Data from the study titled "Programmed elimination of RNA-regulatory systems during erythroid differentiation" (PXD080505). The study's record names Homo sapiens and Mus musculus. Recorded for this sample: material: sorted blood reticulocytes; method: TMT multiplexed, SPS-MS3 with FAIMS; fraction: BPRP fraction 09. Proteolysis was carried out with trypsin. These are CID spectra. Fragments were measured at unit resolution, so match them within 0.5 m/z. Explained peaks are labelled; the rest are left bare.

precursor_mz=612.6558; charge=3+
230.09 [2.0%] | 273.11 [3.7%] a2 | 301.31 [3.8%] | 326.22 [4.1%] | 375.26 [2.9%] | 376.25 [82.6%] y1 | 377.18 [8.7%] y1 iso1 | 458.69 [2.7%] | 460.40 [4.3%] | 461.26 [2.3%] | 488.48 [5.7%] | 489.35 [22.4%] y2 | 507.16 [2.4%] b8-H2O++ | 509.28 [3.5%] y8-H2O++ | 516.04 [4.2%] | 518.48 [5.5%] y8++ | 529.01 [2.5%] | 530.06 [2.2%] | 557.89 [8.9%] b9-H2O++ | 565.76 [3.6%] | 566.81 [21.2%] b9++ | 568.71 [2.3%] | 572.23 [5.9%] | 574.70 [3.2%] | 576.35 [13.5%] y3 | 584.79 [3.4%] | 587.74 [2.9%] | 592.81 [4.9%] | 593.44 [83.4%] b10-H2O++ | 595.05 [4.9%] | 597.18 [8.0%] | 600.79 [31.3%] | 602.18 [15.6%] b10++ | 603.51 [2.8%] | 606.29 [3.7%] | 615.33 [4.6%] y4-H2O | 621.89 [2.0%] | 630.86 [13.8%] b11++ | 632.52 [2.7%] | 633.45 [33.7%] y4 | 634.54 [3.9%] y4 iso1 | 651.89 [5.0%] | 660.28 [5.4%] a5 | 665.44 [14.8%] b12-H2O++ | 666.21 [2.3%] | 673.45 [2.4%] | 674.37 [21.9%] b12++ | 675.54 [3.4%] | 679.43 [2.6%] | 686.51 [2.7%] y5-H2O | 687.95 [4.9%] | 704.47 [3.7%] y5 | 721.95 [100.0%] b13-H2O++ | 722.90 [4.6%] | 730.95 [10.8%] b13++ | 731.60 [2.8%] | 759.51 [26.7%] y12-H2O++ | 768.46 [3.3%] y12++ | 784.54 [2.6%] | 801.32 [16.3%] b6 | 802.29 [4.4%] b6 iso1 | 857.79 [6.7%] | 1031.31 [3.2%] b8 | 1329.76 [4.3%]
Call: NWC(cam)NLITETAGSLK(tmt)
Conf.: almost certain
Formula: C77[13C]4H131N20[15N]O25S; Precursor error: +0.3 ppm; Explained intensity: 77%; Cleavages seen: 8 of 13; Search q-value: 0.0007; From protein: Rho guanine nucleotide exchange factor 1 (Arhgef1, Q61210); Protein's organism: Mus musculus; Neutral mass: 1834.946 Da; Residues whose order the peaks leave open: N1-W2, C3-I6, T7-E8